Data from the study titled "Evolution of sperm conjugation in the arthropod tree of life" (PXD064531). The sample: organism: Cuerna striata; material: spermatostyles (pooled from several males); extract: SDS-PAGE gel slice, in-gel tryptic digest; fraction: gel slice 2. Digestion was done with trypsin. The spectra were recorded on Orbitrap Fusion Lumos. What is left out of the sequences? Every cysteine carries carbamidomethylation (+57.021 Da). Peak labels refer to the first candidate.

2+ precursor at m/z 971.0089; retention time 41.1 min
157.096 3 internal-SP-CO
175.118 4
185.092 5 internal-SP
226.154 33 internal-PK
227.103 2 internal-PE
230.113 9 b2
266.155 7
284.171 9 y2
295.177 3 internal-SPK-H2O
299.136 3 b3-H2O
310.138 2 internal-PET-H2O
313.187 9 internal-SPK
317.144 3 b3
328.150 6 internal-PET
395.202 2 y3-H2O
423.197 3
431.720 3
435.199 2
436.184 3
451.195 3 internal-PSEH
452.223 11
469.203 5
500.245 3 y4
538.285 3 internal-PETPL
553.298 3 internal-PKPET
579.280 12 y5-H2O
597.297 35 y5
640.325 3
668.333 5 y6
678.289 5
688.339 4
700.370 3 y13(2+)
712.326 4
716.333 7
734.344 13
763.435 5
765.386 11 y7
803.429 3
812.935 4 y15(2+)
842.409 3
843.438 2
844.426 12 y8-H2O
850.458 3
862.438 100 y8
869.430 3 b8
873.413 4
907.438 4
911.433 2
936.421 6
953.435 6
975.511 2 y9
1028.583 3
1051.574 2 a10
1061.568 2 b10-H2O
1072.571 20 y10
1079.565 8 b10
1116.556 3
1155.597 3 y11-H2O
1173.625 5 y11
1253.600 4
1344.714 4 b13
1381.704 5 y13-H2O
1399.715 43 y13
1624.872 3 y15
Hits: {"TQSPKPETPLPPAPSEHK": "firm, 99%"}
Modified residues: none
Mass error: +1.5 ppm
Explained intensity: 76%
Bonds covered: 12 of 17
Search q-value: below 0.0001